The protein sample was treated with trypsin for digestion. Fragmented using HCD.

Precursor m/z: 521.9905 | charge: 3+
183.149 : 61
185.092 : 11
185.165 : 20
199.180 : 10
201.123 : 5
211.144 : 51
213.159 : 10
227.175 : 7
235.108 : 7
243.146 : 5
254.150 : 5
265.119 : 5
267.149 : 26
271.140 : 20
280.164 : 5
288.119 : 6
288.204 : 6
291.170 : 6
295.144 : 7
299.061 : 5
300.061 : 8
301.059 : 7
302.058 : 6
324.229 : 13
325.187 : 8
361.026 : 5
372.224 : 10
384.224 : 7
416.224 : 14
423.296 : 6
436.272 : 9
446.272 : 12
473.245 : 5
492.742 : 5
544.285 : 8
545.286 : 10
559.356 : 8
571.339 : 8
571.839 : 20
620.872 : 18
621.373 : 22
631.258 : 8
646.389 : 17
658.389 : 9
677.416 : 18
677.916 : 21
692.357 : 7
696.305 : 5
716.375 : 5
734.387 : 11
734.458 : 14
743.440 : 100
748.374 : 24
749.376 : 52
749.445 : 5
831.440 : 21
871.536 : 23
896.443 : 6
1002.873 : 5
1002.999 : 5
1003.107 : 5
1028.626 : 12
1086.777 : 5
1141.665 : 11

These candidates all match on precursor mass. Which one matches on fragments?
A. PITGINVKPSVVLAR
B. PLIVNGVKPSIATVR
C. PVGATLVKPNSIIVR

B, i.e. PLIVNGVKPSIATVR.

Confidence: 0.99
Peaks accounted for:
743.44	y7
183.15	a2
211.14	b2
871.54	y8
621.37	y12++ iso1
677.92	y13++ iso1
271.14	internal VNG
185.17	internal IV-CO
677.42	y13++
620.87	y12++
646.39	y6
324.23	b3
446.27	y4
185.09	internal PS
1141.67	y11
199.18	internal LI-CO
372.22	y7++
213.16	internal IV
436.27	y8++
571.34	y11++
559.36	y5
227.18	internal LI
384.22	internal IVNG
423.30	b4
201.12	internal SI